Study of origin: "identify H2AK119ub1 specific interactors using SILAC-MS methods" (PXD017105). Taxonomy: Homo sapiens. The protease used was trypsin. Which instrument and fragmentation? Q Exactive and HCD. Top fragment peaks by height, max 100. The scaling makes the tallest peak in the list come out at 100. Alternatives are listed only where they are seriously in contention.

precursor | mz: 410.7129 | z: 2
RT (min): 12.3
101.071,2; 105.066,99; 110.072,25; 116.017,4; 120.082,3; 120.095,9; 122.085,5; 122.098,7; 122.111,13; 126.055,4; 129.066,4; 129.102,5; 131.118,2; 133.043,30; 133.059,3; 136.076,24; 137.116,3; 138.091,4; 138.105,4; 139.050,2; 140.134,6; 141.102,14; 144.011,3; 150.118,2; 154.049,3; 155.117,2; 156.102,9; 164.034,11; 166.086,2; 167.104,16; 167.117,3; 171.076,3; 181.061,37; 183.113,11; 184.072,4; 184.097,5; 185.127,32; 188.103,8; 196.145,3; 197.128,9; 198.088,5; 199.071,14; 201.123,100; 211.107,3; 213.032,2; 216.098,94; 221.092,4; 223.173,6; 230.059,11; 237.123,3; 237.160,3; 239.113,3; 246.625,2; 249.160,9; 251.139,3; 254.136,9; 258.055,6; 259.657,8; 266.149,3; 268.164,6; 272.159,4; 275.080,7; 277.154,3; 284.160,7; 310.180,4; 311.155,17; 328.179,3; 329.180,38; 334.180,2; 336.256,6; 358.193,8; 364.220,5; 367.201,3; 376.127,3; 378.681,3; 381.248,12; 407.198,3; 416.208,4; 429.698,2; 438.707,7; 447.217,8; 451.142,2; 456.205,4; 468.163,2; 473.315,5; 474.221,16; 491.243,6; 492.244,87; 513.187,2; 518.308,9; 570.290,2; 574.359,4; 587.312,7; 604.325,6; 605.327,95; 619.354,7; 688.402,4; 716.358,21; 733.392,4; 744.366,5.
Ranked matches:
- SQIYGSR[+10.0083] [high]
Mods: a heavy SILAC label on R7
Error: -0.2 ppm
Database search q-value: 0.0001
From protein: X-ray repair cross-complementing protein 6 (XRCC6, P12956)
Organism: Homo sapiens
Precursor neutral mass: 819.411 Da
Order taken from the database: none
Assignments:
m/z 101.07: Q immonium
m/z 136.08: Y immonium
m/z 167.12: y1-H2O
m/z 185.13: y1
m/z 188.10: a2
m/z 198.09: b2-H2O
m/z 199.07: b2-NH3
m/z 216.10: b2
m/z 246.63: y4^2+
m/z 272.16: y2
m/z 329.18: b3
m/z 358.19: y6-H2O^2+
m/z 367.20: y6^2+
m/z 492.24: b4
m/z 587.31: y5-H2O
m/z 605.33: y5
m/z 716.36: y6-NH3
m/z 733.39: y6